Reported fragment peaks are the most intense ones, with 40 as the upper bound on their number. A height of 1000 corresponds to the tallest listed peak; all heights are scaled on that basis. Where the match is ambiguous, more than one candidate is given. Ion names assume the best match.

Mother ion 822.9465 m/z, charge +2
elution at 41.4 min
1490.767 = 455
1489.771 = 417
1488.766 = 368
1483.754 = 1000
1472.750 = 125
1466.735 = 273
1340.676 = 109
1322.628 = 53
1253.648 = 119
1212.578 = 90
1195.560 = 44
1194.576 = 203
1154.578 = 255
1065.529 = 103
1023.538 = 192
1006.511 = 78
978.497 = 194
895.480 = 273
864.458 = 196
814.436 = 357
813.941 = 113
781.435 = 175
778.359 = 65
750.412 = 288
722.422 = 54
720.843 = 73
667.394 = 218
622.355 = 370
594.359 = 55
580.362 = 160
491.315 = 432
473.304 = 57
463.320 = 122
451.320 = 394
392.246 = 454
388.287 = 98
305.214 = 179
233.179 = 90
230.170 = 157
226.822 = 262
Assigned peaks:
305.21,tag ion
392.25,b1
451.32,y1
463.32,a2
473.30,b2-H2O
491.32,b2
580.36,y2
594.36,a3
622.36,b3
667.39,y3
722.42,a4
750.41,b4
781.44,y4
813.94,precursor-H2O^2
814.44,precursor-NH3^2
864.46,b5
895.48,y5
978.50,b6
1006.51,y6-NH3
1023.54,y6
1065.53,b7
1154.58,y7
1194.58,b8
1253.65,y8
Likeliest peptide: (tmtpro)-SVMQNNSEK(tmtpro) (confidence 0.99)
Modified residues: a TMTpro tag on the N-terminus and a TMTpro tag on K9 | Calculated mass: 1643.8798 Da | Precursor error: -0.8 ppm | Matched intensity: 58% | Backbone bonds with an ion: 8 of 8 | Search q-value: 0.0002 | Measured neutral mass: 1643.878 Da | Order not shown by the fragments: none

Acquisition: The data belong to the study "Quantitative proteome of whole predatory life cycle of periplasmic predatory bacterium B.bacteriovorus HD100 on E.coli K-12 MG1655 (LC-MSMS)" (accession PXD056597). Taxon: Bdellovibrio bacteriovorus HD100. Sample conditions: strain: HD100 and K-12 MG1655; material: cell pellet; genotype: wild type; medium: Ca/HEPES buffer. Digest: trypsin. The instrument was Orbitrap Fusion Lumos.